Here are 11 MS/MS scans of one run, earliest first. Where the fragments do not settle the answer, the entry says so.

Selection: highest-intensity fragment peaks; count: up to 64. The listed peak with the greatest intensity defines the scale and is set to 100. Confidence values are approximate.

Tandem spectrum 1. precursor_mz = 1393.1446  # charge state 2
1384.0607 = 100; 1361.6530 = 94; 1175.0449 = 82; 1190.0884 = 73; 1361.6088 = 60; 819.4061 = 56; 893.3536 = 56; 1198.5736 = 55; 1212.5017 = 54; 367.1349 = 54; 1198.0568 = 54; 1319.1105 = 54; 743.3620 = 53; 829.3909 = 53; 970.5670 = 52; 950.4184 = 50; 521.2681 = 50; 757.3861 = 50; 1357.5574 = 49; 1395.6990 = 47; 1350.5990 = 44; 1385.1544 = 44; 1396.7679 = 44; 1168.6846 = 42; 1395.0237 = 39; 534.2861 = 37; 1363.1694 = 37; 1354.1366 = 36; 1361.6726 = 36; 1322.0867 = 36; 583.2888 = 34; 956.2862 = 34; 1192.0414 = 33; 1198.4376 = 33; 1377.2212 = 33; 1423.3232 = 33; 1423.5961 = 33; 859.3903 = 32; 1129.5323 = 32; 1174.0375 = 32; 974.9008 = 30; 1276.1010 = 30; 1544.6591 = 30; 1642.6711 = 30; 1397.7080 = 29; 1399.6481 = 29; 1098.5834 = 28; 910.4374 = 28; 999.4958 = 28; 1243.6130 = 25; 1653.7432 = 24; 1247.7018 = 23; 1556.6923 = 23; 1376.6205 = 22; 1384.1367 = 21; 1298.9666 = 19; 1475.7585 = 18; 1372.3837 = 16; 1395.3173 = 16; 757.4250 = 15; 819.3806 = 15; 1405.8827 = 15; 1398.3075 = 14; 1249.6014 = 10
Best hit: AYHEQLSVAEITSSC[Propionamide]FEPNSQM[Oxidation]VK
Estimated confidence: highly likely, 90%
Could also be: none in contention
Monoisotopic mass: 2784.2735 Da; Matched intensity: 14%; Bonds covered: 6 of 23; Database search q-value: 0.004; Taxon: Homo sapiens
Ion assignments: y7 = 819.4061, y21-H2O++ = 1198.5736, b7 = 829.3909, y4 = 521.2681, y22++ = 1276.1010, y13 = 1544.6591, b8-H2O = 910.4374, b9 = 999.4958, parent-H2O++ = 1384.1367

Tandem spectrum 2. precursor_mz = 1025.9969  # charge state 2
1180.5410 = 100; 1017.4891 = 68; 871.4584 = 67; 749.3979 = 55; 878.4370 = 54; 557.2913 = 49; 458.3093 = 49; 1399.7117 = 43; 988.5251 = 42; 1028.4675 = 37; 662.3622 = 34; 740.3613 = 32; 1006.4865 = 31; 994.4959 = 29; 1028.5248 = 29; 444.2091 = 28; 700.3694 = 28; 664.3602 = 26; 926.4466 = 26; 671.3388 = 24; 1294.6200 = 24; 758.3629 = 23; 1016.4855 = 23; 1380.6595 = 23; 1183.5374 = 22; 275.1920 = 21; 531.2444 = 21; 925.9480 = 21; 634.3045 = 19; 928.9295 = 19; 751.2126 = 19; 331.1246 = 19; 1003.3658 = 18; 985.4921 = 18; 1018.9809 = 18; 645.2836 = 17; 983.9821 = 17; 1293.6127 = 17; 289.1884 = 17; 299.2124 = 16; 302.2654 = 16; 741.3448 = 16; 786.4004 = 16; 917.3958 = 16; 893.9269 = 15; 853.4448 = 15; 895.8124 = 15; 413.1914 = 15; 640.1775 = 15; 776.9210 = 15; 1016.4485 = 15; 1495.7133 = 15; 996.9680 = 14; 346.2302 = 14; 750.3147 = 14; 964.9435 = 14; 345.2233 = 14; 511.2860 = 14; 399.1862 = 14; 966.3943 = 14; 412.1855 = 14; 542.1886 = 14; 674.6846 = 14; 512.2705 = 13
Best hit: ISGADINSIC[Propionamide]QESGM[Oxidation]LAVR
Estimated confidence: almost certain, 99%
Could also be: none in contention
Monoisotopic mass: 2049.9823 Da; Matched intensity: 52%; Bonds covered: 12 of 18; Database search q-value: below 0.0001; Taxon: Homo sapiens
Ion assignments: y10 = 1180.5410, parent-NH3++ = 1017.4891, b9 = 871.4584, y7 = 749.3979, y8 = 878.4370, b6 = 557.2913, y4 = 458.3093, b10-NH3 = 1028.4675, y6 = 662.3622, b8-H2O = 740.3613, y9 = 1006.4865, b5 = 444.2091, y17++ isotope = 926.4466, b7 = 671.3388, y11 isotope = 1294.6200, b8 = 758.3629, y12 = 1380.6595, y17++ = 925.9480, int. SGAD = 331.1246, y11 = 1293.6127, b8-NH3 = 741.3448, b9-H2O = 853.4448, y3 = 345.2233

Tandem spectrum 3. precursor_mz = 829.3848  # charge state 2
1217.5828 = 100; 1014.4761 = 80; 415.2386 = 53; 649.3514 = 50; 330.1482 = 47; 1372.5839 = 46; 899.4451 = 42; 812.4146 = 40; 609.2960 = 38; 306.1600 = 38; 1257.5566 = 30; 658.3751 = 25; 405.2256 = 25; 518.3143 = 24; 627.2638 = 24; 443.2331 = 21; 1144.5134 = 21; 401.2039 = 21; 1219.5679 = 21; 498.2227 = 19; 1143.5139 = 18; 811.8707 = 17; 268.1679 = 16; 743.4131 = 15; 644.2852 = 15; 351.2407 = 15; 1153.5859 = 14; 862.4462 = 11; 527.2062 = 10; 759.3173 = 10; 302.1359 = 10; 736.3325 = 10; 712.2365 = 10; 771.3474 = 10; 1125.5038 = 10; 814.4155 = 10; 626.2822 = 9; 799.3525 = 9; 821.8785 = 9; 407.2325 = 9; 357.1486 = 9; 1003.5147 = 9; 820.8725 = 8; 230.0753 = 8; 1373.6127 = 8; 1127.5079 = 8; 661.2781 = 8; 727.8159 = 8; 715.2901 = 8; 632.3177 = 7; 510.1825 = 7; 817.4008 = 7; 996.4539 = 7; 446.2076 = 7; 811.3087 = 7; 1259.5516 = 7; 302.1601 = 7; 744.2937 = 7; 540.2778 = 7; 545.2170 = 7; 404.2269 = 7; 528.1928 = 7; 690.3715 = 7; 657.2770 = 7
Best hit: VSVDNEDSYMLVMR
Estimated confidence: almost certain, 99%
Could also be: none in contention
Monoisotopic mass: 1656.7487 Da; Matched intensity: 51%; Bonds covered: 11 of 13; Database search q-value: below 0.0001; Taxon: Homo sapiens
Ion assignments: y8 = 1014.4761, y5 = 649.3514, y11 = 1372.5839, y7 = 899.4451, y6 = 812.4146, y2 = 306.1600, y10 = 1257.5566, y3 = 405.2256, y4 = 518.3143, b6-NH3 = 627.2638, y9 isotope = 1144.5134, b4 = 401.2039, b5-NH3 = 498.2227, y9 = 1143.5139, b3-H2O = 268.1679, b6 = 644.2852, b7 = 759.3173, int. SVD = 302.1359, y12++ = 736.3325, y13-NH3++ = 771.3474, y9-H2O = 1125.5038, b6-H2O = 626.2822, parent-NH3++ = 820.8725, int. DN = 230.0753, y12-NH3++ = 727.8159, y5-NH3 = 632.3177, y8-H2O = 996.4539

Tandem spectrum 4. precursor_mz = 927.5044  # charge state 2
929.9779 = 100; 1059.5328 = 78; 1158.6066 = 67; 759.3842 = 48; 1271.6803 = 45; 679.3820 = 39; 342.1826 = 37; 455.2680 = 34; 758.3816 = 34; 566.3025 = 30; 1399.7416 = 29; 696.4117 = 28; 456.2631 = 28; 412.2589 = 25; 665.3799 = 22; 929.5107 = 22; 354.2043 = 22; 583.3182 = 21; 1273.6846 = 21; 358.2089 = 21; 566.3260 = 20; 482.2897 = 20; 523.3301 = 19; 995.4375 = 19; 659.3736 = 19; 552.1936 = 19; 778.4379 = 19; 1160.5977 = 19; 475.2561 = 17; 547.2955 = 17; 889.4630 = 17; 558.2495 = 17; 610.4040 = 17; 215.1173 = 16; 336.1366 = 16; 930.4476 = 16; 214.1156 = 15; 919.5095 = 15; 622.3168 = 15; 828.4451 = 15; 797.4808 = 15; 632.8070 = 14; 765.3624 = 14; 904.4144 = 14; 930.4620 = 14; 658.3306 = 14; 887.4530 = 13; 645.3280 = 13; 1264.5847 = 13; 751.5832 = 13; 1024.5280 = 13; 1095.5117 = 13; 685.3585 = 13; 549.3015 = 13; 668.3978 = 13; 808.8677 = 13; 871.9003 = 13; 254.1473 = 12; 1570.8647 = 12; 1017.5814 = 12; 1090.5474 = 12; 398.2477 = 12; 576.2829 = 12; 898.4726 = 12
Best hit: AAAALGQLFEGM[Oxidation]KAFKGK
Estimated confidence: highly likely, 90%
Could also be: none in contention
Monoisotopic mass: 1852.9869 Da; Matched intensity: 25%; Bonds covered: 5 of 17; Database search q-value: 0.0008; Taxon: Homo sapiens
Ion assignments: y10 = 1158.6066, y11 = 1271.6803, b8-NH3 = 679.3820, b6 = 455.2680, b7-NH3 = 566.3025, y12 = 1399.7416, b8 = 696.4117, int. LGQL = 412.2589, b7 = 583.3182, b3 = 214.1156, b5 = 398.2477

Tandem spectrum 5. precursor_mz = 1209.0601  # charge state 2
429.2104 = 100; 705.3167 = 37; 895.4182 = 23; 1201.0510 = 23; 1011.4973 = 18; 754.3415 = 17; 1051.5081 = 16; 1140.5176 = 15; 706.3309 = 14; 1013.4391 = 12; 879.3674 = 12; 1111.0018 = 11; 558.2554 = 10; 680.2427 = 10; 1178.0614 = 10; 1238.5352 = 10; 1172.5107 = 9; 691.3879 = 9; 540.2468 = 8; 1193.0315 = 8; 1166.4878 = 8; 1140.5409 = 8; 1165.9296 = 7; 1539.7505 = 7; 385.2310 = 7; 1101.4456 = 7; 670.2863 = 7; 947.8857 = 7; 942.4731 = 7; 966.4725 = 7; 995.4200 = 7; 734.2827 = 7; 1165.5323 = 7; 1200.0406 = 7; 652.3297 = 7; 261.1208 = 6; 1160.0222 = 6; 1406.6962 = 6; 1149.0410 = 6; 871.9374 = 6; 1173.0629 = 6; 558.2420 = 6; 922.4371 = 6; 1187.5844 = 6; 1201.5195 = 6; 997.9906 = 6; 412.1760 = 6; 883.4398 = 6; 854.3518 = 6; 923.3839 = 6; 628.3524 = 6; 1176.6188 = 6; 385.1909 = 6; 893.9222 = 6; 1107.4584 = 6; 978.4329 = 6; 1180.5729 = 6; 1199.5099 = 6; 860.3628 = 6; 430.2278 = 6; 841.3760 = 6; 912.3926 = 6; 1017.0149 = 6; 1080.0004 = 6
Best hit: M[Oxidation]TC[Propionamide]QEFIANLQGVNEGVDFSK
Estimated confidence: highly likely, 90%
Could also be: none in contention
Monoisotopic mass: 2416.1039 Da; Matched intensity: 14%; Bonds covered: 7 of 20; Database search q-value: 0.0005; Taxon: Homo sapiens
Ion assignments: y8 = 895.4182, y10 = 1051.5081, b5 = 680.2427, b10 = 1238.5352, parent-H2O++ = 1200.0406, y6 = 652.3297, y13 = 1406.6962, y18++ = 997.9906, b9-H2O = 1107.4584

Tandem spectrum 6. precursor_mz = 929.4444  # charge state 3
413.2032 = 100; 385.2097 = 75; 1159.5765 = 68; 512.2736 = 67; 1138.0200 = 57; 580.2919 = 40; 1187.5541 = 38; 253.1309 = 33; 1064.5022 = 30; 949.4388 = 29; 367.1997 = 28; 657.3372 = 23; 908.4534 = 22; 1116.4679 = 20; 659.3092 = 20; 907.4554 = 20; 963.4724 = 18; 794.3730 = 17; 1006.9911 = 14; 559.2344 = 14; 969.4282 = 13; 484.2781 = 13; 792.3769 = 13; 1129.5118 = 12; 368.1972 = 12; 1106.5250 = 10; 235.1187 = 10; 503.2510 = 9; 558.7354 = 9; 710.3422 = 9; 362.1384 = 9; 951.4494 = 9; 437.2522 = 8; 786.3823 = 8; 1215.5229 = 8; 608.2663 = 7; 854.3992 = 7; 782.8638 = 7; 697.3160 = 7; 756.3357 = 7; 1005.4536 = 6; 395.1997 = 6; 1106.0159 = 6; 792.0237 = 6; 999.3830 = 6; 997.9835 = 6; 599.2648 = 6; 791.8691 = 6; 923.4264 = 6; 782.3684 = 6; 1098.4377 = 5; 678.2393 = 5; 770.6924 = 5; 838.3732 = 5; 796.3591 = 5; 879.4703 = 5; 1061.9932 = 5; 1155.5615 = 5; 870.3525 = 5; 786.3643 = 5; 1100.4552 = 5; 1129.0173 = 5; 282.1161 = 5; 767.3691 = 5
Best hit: QFEFSVDSFQIVLDPM[Oxidation]LDFYSDK
Estimated confidence: about even, 50%
Could also be: another sequence or form (about even, 50%)
Ion assignments: y5 = 659.3092, y13++ = 786.3823, b10 = 1215.5229, parent-H2O+++ = 923.4264

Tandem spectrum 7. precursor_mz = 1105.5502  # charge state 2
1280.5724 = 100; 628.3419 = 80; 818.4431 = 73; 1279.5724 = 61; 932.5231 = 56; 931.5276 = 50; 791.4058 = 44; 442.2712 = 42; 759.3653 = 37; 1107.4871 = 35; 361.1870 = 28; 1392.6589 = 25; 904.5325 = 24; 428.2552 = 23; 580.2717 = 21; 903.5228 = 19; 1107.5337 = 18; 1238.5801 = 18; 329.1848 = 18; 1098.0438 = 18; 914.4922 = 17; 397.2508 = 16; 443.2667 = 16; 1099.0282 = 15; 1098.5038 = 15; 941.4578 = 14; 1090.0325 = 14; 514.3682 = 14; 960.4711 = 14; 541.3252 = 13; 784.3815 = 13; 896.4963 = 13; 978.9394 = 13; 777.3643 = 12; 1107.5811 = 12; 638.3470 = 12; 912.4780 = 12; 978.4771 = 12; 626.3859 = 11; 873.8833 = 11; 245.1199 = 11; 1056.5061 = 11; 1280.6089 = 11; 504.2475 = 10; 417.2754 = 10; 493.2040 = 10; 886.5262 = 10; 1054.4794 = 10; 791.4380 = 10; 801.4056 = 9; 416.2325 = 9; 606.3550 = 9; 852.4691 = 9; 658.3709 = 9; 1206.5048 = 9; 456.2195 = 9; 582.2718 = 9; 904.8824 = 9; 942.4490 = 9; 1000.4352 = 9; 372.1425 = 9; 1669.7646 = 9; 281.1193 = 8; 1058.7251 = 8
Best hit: TNLIVNYLPQNMTQEEFR
Estimated confidence: highly likely, 90%
Could also be: none in contention
Monoisotopic mass: 2209.0838 Da; Matched intensity: 32%; Bonds covered: 7 of 17; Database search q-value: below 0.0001; Taxon: Homo sapiens
Ion assignments: b7 = 818.4431, y10 = 1279.5724, b8 isotope = 932.5231, b8 = 931.5276, b4 = 442.2712, y11 = 1392.6589, y4 = 580.2717, b3 = 329.1848, b8-NH3 = 914.4922, y15++ = 941.4578, b6-NH3 = 638.3470, y8 = 1054.4794, b7-NH3 = 801.4056, y13 = 1669.7646

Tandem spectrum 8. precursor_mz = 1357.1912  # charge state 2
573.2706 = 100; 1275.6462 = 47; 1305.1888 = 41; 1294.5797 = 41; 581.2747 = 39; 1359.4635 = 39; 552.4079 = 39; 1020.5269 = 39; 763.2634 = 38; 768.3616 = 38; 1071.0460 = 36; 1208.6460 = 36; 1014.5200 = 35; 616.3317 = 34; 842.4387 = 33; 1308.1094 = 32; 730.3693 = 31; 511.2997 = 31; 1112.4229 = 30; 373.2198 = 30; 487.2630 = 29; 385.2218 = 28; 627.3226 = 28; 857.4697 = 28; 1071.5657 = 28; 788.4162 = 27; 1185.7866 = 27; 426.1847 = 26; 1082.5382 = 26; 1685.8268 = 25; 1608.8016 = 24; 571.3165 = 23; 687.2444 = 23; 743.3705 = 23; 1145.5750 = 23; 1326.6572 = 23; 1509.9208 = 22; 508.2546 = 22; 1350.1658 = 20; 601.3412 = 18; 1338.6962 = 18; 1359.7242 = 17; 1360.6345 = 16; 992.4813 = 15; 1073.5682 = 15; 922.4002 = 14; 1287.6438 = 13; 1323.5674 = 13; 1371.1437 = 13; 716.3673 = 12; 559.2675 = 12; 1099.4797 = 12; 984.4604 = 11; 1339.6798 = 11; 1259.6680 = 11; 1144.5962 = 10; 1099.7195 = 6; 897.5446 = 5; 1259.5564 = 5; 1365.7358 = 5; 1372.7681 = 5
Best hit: LGC[Propionamide]EVLGVSVDSQFTHLAWINTPR
Estimated confidence: highly likely, 90%
Could also be: none in contention
Monoisotopic mass: 2712.3694 Da; Matched intensity: 26%; Bonds covered: 9 of 23; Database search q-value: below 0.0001; Taxon: Homo sapiens
Ion assignments: b5 = 573.2706, y19++ = 1071.0460, y10 = 1208.6460, y18++ = 1014.5200, b8 = 842.4387, y3 = 373.2198, y4 = 487.2630, y7 = 857.4697, y14 = 1685.8268, b7 = 743.3705, y11-NH3 = 1338.6962

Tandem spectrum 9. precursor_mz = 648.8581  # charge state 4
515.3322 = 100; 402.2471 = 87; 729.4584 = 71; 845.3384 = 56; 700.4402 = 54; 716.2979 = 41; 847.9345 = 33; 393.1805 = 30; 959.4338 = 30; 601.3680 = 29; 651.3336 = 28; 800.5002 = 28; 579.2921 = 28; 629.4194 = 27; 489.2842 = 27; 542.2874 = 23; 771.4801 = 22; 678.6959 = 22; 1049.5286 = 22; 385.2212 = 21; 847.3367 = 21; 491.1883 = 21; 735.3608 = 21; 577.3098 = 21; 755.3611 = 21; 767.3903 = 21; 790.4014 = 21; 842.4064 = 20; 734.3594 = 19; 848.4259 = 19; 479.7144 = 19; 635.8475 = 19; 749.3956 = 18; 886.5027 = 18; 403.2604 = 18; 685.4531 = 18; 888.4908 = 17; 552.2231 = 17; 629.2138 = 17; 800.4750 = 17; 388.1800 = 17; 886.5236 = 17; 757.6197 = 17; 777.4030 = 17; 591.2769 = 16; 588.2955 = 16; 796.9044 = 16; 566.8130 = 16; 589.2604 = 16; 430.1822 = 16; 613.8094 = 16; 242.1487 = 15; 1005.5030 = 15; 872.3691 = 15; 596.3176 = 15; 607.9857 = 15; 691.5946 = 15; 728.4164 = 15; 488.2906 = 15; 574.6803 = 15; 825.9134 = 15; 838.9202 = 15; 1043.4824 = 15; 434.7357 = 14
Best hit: SGFTPLHIAAHYGNINVATLLLNR
Estimated confidence: highly likely, 90%
Could also be: none in contention
Monoisotopic mass: 2591.3972 Da; Matched intensity: 24%; Bonds covered: 6 of 23; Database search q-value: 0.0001; Taxon: Homo sapiens
Ion assignments: y4 = 515.3322, y3 = 402.2471, y6 = 729.4584, b4 = 393.1805, y7 = 800.5002, y3-NH3 = 385.2212, b15++ = 790.4014, b16-NH3++ = 838.9202
Probably co-isolated: GHYTEGAELVDAVLDVVR/3 at m/z 648.33, with y5 = 601.3680, y6 = 700.4402, b7 = 716.2979, b8 = 845.3384, y8 = 886.5027

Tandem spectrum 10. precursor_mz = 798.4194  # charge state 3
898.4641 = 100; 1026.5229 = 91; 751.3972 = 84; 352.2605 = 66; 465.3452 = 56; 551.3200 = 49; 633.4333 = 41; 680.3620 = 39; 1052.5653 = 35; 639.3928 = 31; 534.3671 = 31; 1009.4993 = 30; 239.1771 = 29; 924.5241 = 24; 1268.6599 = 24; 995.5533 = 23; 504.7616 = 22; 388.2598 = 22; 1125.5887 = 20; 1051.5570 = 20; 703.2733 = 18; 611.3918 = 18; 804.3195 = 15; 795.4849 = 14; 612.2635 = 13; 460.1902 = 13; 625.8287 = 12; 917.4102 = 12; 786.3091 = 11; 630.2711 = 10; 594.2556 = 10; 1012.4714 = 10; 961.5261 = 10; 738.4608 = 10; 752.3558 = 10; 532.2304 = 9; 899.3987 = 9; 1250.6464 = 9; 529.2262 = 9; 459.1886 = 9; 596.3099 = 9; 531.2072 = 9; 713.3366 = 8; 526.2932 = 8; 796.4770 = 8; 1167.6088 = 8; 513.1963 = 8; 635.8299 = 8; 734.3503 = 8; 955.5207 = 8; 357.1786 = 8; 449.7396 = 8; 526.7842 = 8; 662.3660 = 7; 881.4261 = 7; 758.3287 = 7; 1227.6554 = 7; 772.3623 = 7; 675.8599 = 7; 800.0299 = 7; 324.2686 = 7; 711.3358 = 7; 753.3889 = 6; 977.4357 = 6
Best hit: AGEVSPPIFQEDAALDLSVAAHR
Estimated confidence: about even, 45%
Could also be: another sequence or form (about even, 55%)
Ion assignments: b9 = 898.4641, b10 = 1026.5229, b8 = 751.3972, b10-NH3 = 1009.4993, b4 = 357.1786

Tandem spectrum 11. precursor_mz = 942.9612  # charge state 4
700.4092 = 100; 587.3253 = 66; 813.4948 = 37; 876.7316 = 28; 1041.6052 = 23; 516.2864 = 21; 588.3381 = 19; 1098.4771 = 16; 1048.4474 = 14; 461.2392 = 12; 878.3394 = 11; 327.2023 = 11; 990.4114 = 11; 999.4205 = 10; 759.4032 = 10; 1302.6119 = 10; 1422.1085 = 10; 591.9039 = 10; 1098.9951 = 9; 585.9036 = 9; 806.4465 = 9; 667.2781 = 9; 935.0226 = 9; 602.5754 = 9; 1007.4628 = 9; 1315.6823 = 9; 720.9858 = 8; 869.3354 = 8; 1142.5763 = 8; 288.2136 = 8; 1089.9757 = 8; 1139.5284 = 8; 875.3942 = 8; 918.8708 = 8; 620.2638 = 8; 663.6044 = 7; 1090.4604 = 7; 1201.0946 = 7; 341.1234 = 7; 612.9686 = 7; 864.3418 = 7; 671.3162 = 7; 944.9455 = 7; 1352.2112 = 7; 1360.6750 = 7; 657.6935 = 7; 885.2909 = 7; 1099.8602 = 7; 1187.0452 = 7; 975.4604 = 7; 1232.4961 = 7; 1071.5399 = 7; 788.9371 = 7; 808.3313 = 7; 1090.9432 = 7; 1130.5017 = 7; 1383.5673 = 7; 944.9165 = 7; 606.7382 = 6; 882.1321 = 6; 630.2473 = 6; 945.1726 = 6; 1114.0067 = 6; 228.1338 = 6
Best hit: EIYC[Propionamide]HM[Oxidation]TC[Propionamide]ATDTNNIQVVFDAVTDIIIANNLR
Estimated confidence: highly likely, 90%
Could also be: none in contention
Monoisotopic mass: 3767.7957 Da; Matched intensity: 46%; Bonds covered: 10 of 31; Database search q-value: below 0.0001; Taxon: Homo sapiens
Ion assignments: y6 = 700.4092, y5 = 587.3253, y7 = 813.4948, y9 = 1041.6052, y4 = 516.2864, b17++ = 1048.4474, int. VVFD = 461.2392, b14++ = 878.3394, int. QVV = 327.2023, b16-NH3++ = 990.4114, b24++ = 1422.1085, y24++ = 1315.6823, b14-H2O++ = 869.3354, b6 = 864.3418, int. NI = 228.1338

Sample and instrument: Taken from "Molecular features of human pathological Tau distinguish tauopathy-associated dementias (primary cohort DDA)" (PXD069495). The sample material stems from Homo sapiens. Proteolysis: trypsin. Source instrument: timsTOF Pro.